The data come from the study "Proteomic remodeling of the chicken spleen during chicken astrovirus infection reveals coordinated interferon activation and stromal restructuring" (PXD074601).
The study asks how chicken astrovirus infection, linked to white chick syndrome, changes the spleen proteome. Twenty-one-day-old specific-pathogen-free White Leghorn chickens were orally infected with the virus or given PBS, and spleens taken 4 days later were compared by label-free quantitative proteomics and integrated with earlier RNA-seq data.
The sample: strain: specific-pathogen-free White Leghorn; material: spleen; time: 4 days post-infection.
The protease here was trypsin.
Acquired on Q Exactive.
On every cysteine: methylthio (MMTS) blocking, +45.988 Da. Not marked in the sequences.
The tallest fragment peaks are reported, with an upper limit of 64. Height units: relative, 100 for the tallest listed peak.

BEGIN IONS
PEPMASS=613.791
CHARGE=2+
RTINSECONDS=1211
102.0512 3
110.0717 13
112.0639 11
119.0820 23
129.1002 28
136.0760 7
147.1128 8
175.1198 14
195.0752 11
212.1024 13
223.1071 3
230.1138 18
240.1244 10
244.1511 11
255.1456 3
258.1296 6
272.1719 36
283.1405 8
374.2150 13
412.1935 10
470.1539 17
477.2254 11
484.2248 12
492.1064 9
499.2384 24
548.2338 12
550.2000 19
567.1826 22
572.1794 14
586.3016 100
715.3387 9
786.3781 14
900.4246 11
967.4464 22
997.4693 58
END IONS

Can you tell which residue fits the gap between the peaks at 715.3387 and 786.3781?
gap=71.0394; residue=alanine (A); residue mass=71.0371

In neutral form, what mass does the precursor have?
1225.567 Da, the result of (m/z minus 1.00728) times 2.

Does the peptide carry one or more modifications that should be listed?
None.

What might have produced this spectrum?
#1 TQPNAEPDGAAR, probability 99%

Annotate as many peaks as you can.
{"y1": 175.1198, "b2-H2O": 212.1024, "b2": 230.1138, "PNA internal": 283.1405, "y4": 374.2150, "y10 2+": 499.2384, "y6": 586.3016, "y7": 715.3387, "y8": 786.3781, "y9": 900.4246, "y10": 997.4693}

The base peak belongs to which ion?
The peak at m/z 586.3016 belongs to y6, i.e. the last 6 residues (PDGAAR), charge 1+.